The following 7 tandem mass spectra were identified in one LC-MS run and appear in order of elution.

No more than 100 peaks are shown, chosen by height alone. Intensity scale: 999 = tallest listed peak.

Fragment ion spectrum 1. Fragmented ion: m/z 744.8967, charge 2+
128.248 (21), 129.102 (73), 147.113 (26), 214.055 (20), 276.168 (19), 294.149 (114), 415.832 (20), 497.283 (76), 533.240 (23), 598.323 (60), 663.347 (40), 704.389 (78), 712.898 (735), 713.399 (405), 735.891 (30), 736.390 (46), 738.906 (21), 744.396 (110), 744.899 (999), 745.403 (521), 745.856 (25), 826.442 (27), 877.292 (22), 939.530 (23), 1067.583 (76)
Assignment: RKPDTVEIQQM[Oxidation]K (prob. 0.99)
Theoretical neutral mass: 1487.7766 Da
Error: +1.5 ppm
Explained intensity: 89%
Bonds covered: 6 of 11
Stretches of unproven order: R1-D4, T5-E7
Ion assignments:
m/z 147.113: y1+
m/z 294.149: y2+
m/z 663.347: y5+
m/z 497.283: b4+
m/z 826.442: b7+
m/z 939.530: b8+
m/z 1067.583: b9+
m/z 129.102: y1-H2O+
m/z 533.240: y4-NH3+
m/z 712.898: parent-CH4SO++
m/z 735.891: parent-H2O++
m/z 736.390: parent-NH3++
m/z 744.899: parent++
m/z 713.399: parent-CH4SO++ isotope
m/z 745.403: parent++ isotope

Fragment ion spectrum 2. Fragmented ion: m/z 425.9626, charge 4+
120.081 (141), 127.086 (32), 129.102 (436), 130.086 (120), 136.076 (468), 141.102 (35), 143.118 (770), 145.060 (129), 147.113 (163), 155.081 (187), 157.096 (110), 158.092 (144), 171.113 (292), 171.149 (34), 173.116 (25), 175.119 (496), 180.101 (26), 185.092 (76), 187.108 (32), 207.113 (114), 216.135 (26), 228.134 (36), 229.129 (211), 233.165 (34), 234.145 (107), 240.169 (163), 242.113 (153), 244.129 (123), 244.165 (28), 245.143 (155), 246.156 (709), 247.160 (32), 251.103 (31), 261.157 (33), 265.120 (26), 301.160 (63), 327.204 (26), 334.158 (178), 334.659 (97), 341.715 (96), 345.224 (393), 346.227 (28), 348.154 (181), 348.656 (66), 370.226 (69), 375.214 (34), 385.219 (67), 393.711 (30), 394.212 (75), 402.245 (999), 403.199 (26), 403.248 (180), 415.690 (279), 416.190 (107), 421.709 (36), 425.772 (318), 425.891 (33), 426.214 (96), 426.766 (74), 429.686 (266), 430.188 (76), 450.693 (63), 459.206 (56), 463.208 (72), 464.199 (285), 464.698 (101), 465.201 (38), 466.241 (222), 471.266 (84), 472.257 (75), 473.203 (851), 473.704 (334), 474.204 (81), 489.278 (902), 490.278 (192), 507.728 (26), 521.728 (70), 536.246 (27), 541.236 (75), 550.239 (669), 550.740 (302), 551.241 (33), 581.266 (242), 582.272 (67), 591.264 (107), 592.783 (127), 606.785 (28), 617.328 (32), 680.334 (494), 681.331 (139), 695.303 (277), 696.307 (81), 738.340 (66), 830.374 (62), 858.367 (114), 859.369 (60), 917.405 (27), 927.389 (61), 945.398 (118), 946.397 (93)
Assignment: GSRPC[Carbamidomethyl]HYSPGISGVAR (prob. 0.99)
Theoretical neutral mass: 1699.8213 Da
Error: +0.0 ppm
Explained intensity: 73%
Bonds covered: 12 of 15
Stretches of unproven order: G1-S2, P4-H6
Ion assignments:
m/z 175.119: y1+
m/z 246.156: y2+
m/z 345.224: y3+
m/z 173.116: y3++
m/z 402.245: y4+
m/z 489.278: y5+
m/z 245.143: y5++
m/z 145.060: b2+
m/z 301.160: b3+
m/z 695.303: b6+
m/z 348.154: b6++
m/z 858.367: b7+
m/z 429.686: b7++
m/z 945.398: b8+
m/z 473.203: b8++
m/z 521.728: b9++
m/z 550.239: b10++
m/z 606.785: b11++
m/z 158.092: y1-NH3+
m/z 229.129: y2-NH3+
m/z 385.219: y4-NH3+
m/z 471.266: y5-H2O+
m/z 927.389: b8-H2O+
m/z 464.199: b8-H2O++
m/z 541.236: b10-H2O++
m/z 830.374: a7+
m/z 917.405: a8+
m/z 421.709: parent-NH3++++
m/z 127.086: internal PG-CO
m/z 129.102: internal GV-CO
m/z 143.118: internal GI-CO
m/z 155.081: internal PG
m/z 157.096: internal GV
m/z 171.113: internal GI
m/z 185.092: internal SP
m/z 228.134: internal GVA
m/z 242.113: internal SPG
m/z 244.129: internal SGV
m/z 251.103: internal YS
m/z 136.076: imm. Y
m/z 247.160: y2+ isotope
m/z 346.227: y3+ isotope
m/z 348.656: b6++ isotope
m/z 403.248: y4+ isotope
m/z 430.188: b7++ isotope
m/z 464.698: b8-H2O++ isotope
m/z 465.201: b8-H2O++ 2nd isotope
m/z 473.704: b8++ isotope
m/z 474.204: b8++ 2nd isotope
m/z 490.278: y5+ isotope
m/z 550.740: b10++ isotope
m/z 551.241: b10++ 2nd isotope
m/z 696.307: b6+ isotope
m/z 859.369: b7+ isotope
m/z 946.397: b8+ isotope

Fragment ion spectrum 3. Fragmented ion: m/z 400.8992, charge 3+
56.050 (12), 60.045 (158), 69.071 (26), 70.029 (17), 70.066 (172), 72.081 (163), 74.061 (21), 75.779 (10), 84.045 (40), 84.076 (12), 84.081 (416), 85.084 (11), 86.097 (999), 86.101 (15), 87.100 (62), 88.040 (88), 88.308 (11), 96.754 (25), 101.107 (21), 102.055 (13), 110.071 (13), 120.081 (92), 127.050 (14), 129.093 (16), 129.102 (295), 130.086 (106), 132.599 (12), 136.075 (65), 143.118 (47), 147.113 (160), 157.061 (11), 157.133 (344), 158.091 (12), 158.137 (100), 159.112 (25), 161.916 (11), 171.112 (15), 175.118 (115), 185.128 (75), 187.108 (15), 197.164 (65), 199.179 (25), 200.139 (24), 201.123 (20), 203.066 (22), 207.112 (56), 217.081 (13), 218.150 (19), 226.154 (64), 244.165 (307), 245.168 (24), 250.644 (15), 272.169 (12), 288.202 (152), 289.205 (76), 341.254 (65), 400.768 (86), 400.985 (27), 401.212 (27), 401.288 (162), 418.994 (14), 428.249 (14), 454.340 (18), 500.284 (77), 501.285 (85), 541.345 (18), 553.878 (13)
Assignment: KVLISDSVDPK (prob. 0.85) or anything else (prob. 0.15)
Theoretical neutral mass: 1199.6762 Da
Error: -0.3 ppm
Explained intensity: 61%
Bonds covered: 4 of 10
Stretches of unproven order: K1-L3, S5-D9
Ion assignments:
m/z 147.113: y1+
m/z 74.061: y1++
m/z 244.165: y2+
m/z 341.254: b3+
m/z 454.340: b4+
m/z 129.102: y1-H2O+
m/z 130.086: y1-NH3+
m/z 226.154: y2-H2O+
m/z 101.107: a1+
m/z 159.112: internal SV-CO
m/z 187.108: internal SV
m/z 201.123: internal IS
m/z 203.066: internal SD
m/z 60.045: imm. S
m/z 70.066: imm. P
m/z 72.081: imm. V
m/z 84.081: imm. K-NH3
m/z 86.097: imm. L/I
m/z 88.040: imm. D
m/z 85.084: imm. K-NH3 isotope
m/z 87.100: imm. L/I isotope
m/z 245.168: y2+ isotope

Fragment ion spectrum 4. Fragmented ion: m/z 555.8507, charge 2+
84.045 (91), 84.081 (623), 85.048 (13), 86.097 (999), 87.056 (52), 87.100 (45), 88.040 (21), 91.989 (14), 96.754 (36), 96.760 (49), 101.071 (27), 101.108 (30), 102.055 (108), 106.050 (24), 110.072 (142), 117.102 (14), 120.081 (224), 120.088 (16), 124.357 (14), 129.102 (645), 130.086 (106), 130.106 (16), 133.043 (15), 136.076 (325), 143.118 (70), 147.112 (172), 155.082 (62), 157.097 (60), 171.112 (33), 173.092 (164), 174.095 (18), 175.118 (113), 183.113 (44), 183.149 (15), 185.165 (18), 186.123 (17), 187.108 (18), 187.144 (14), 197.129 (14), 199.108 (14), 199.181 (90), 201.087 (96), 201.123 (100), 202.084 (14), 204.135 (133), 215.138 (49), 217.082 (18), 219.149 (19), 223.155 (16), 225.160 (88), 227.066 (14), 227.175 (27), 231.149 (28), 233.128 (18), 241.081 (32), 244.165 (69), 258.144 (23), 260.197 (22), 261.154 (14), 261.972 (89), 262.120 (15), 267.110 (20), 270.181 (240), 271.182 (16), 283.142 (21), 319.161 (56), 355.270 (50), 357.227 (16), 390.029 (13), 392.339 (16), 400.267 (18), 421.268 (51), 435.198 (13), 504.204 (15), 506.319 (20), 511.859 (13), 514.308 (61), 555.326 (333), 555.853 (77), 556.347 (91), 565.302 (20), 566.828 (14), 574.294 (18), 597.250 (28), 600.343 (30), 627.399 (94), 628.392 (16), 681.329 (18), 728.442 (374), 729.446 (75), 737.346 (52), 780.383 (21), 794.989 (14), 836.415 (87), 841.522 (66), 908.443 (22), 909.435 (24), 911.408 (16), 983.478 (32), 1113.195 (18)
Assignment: VGLITLNRPK (prob. 0.99)
Theoretical neutral mass: 1109.6921 Da
Error: -4.7 ppm
Explained intensity: 55%
Bonds covered: 9 of 9
Stretches of unproven order: none
Ion assignments:
m/z 147.112: y1+
m/z 244.165: y2+
m/z 400.267: y3+
m/z 514.308: y4+
m/z 627.399: y5+
m/z 728.442: y6+
m/z 841.522: y7+
m/z 421.268: y7++
m/z 506.319: y9++
m/z 157.097: b2+
m/z 270.181: b3+
m/z 130.086: y1-NH3+
m/z 129.102: a2+
m/z 555.853: parent++
m/z 143.118: internal GL-CO
m/z 171.112: internal GL
m/z 187.144: internal IT-CO
m/z 197.129: internal IT-H2O
m/z 199.181: internal LI-CO
m/z 215.138: internal IT
m/z 227.175: internal LI
m/z 84.081: imm. K-NH3
m/z 86.097: imm. L/I
m/z 87.056: imm. N
m/z 101.108: imm. K
m/z 87.100: imm. L/I isotope
m/z 130.106: a2+ isotope
m/z 271.182: b3+ isotope
m/z 729.446: y6+ isotope
Another precursor seems to contribute: KFVGDFVDGK, charge 2, m/z 556.29; its peaks: y2+ 204.135, y3+ 319.161, y7+ 737.346, y8+ 836.415, y9+ 983.478

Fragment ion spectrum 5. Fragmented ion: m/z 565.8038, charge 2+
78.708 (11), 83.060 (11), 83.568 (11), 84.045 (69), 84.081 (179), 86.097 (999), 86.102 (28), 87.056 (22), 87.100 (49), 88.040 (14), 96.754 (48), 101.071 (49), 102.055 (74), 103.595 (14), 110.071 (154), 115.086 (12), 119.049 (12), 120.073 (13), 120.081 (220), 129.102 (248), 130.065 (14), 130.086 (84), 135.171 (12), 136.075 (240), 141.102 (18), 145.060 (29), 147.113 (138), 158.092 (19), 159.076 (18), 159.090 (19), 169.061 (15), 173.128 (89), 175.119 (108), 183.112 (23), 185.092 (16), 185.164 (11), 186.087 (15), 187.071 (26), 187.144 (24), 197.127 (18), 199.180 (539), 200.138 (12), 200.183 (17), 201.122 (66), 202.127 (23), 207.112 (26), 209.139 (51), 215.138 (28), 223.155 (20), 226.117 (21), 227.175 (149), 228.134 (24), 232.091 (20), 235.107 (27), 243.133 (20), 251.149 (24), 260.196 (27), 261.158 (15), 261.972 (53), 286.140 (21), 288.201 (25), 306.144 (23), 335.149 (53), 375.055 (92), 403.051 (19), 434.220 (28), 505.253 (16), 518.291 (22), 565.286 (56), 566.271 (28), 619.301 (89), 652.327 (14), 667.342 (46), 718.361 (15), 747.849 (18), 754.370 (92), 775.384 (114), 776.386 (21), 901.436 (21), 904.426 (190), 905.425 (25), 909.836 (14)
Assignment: LIEGVNAVC[Carbamidomethyl]R (prob. 0.99)
Theoretical neutral mass: 1129.5914 Da
Error: +1.5 ppm
Explained intensity: 51%
Bonds covered: 8 of 9
Stretches of unproven order: none
Ion assignments:
m/z 175.119: y1+
m/z 335.149: y2+
m/z 434.220: y3+
m/z 505.253: y4+
m/z 619.301: y5+
m/z 718.361: y6+
m/z 775.384: y7+
m/z 904.426: y8+
m/z 227.175: b2+
m/z 158.092: y1-NH3+
m/z 199.180: a2+
m/z 159.076: internal EG-CO
m/z 169.061: internal EG-H2O
m/z 186.087: internal NA
m/z 187.071: internal EG
m/z 215.138: internal IE-CO
m/z 243.133: internal IE
m/z 286.140: internal EGV
m/z 84.045: imm. E-H2O
m/z 86.097: imm. L/I
m/z 87.056: imm. N
m/z 102.055: imm. E
m/z 87.100: imm. L/I isotope
m/z 200.183: a2+ isotope
m/z 776.386: y7+ isotope
m/z 905.425: y8+ isotope
Another precursor seems to contribute: SGSFSSYELR, charge 2, m/z 566.77; its peaks: b2+ 145.060, b3+ 232.091, y2+ 288.201, y5+ 667.342, y6+ 754.370, y7+ 901.436

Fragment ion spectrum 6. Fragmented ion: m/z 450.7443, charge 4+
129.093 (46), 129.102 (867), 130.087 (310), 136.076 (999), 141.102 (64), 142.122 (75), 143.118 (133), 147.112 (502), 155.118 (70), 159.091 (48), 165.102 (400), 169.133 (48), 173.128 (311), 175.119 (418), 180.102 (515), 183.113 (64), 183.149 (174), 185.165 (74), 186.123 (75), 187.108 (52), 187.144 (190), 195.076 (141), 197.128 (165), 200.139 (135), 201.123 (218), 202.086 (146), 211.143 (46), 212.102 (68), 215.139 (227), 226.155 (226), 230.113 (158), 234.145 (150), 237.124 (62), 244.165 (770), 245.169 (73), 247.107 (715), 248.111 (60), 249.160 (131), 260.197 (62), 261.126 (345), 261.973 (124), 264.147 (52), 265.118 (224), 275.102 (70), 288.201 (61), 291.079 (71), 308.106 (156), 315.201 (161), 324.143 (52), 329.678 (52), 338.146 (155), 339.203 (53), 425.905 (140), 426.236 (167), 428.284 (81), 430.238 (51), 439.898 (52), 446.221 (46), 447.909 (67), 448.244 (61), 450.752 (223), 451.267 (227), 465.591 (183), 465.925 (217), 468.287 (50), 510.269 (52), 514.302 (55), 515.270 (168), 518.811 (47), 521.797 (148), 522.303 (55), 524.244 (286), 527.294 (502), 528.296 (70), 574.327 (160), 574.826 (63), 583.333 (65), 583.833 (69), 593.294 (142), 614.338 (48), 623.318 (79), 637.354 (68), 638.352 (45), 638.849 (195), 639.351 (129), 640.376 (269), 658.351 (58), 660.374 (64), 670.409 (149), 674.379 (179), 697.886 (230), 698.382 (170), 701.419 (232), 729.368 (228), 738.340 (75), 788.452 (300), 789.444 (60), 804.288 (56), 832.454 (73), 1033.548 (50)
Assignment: EYITQETHKLEIAPK (prob. 0.99)
Theoretical neutral mass: 1798.9465 Da
Error: +0.9 ppm
Explained intensity: 36%
Bonds covered: 9 of 14
Stretches of unproven order: E1-I3, T4-Q5, H8-K9, L10-E11
Ion assignments:
m/z 147.112: y1+
m/z 244.165: y2+
m/z 315.201: y3+
m/z 428.284: y4+
m/z 670.409: y6+
m/z 468.287: y8++
m/z 518.811: y9++
m/z 583.333: y10++
m/z 697.886: y12++
m/z 465.591: y12+++
m/z 129.102: y1-H2O+
m/z 130.087: y1-NH3+
m/z 226.155: y2-H2O+
m/z 574.327: y10-H2O++
m/z 638.849: y11-NH3++
m/z 275.102: b2-H2O+
m/z 265.118: a2+
m/z 136.076: imm. Y
m/z 245.169: y2+ isotope
m/z 465.925: y12+++ isotope
m/z 574.826: y10-H2O++ isotope
m/z 583.833: y10++ isotope
m/z 639.351: y11-NH3++ isotope
m/z 698.382: y12++ isotope

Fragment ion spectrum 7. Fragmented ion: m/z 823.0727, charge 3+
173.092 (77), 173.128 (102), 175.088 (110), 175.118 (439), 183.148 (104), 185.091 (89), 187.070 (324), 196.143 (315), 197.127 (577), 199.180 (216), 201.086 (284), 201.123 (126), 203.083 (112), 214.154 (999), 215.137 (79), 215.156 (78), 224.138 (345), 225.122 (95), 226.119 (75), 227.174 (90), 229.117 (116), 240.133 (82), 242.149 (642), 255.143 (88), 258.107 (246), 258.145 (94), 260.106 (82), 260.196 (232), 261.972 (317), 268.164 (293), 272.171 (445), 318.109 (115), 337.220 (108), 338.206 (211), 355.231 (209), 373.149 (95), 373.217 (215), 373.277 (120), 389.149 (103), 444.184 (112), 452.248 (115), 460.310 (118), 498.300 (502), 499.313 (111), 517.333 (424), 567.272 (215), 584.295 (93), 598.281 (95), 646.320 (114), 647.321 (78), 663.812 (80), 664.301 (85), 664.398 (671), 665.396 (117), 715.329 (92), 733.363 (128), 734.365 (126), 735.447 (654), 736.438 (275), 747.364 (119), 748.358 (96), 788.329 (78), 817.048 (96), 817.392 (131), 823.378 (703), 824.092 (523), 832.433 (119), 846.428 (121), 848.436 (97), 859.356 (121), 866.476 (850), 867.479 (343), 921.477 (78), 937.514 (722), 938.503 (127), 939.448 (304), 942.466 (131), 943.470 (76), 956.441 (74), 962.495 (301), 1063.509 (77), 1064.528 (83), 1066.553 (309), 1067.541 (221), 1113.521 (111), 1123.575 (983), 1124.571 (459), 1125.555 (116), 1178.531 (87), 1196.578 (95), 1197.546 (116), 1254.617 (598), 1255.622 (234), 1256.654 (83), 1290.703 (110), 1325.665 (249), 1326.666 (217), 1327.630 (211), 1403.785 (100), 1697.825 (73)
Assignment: QLLDDGKADWAMGEAMAFGSLLK (prob. 0.99)
Theoretical neutral mass: 2466.1923 Da
Error: +1.6 ppm
Explained intensity: 62%
Bonds covered: 14 of 22
Stretches of unproven order: Q1-L2, D4-W10, L22-K23
Ion assignments:
m/z 260.196: y2+
m/z 373.277: y3+
m/z 460.310: y4+
m/z 517.333: y5+
m/z 664.398: y6+
m/z 735.447: y7+
m/z 866.476: y8+
m/z 937.514: y9+
m/z 1066.553: y10+
m/z 1123.575: y11+
m/z 1254.617: y12+
m/z 1325.665: y13+
m/z 1113.521: y21++
m/z 242.149: b2+
m/z 355.231: b3+
m/z 499.313: y5-H2O+
m/z 747.364: y14-H2O++
m/z 224.138: b2-H2O+
m/z 225.122: b2-NH3+
m/z 337.220: b3-H2O+
m/z 338.206: b3-NH3+
m/z 452.248: b4-H2O+
m/z 567.272: b5-H2O+
m/z 939.448: b9-NH3+
m/z 598.281: b11-H2O++
m/z 663.812: b12-H2O++
m/z 664.301: b12-NH3++
m/z 214.154: a2+
m/z 817.392: parent-NH3+++
m/z 173.092: internal EA-CO
m/z 173.128: internal SL-CO
m/z 175.088: internal AM-CO
m/z 187.070: internal AD
m/z 199.180: internal LL-CO
m/z 201.086: internal EA
m/z 201.123: internal SL
m/z 203.083: internal AM
m/z 227.174: internal LL
m/z 229.117: internal LD
m/z 240.133: internal GSL-H2O
m/z 258.107: internal GEA
m/z 258.145: internal GSL
m/z 260.106: internal AMG
m/z 318.109: internal MGE
m/z 373.149: internal ADW
m/z 389.149: internal AMGE
m/z 444.184: internal ADWA
m/z 215.156: a2+ isotope
m/z 665.396: y6+ isotope
m/z 867.479: y8+ isotope
m/z 1124.571: y11+ isotope
m/z 1255.622: y12+ isotope
m/z 1326.666: y13+ isotope

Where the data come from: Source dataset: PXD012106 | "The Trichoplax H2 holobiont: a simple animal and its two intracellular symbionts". The sample is from Trichoplax sp. H2. Metaproteomics of whole Trichoplax H2 animals hosting two intracellular bacterial symbionts. Pooled samples of 10 or 30 individuals were analysed to characterise symbiont physiology. No experimental contrast between conditions is designed. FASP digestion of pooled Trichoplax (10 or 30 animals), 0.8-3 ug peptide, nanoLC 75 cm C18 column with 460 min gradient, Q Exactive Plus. Recorded for this sample: material: whole animals. The proteins had been digested by trypsin. Ions fragmented via HCD.